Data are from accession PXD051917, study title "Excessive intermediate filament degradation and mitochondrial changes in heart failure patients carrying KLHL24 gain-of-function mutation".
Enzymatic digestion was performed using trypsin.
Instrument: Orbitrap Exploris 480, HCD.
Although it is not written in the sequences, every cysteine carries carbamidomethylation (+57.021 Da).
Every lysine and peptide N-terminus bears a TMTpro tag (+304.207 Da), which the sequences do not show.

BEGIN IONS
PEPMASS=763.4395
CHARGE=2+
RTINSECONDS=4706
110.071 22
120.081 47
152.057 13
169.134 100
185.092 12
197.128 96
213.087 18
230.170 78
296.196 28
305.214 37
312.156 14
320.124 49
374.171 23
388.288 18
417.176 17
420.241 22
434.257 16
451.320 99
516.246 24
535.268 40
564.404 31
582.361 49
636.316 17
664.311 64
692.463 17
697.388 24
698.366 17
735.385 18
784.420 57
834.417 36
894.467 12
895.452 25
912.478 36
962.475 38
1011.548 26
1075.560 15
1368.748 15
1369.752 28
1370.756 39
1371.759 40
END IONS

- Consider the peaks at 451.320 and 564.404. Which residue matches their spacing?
  It works out to 113.084, which fits leucine or isoleucine (L/I) (residue mass 113.084).

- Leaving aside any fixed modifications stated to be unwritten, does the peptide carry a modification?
  No reportable modification.

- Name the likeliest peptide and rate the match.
  DDEVAQLK
Match probability: 99%
Not ruled out: nothing close

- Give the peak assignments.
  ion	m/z
y1	451.320
y2	564.404
y3	692.463
b1	420.241
b2	535.268
b3	664.311
b5	834.417
b6	962.475
b7	1075.560
a3	636.316
intact tag	305.214

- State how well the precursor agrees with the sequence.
  The calculated m/z comes out at 763.4395, for an error of 0.0 ppm.

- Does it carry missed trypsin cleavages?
  Missed sites: 0.

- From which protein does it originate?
  L-lactate dehydrogenase B chain (LDHB, P07195), residues 311 to 318.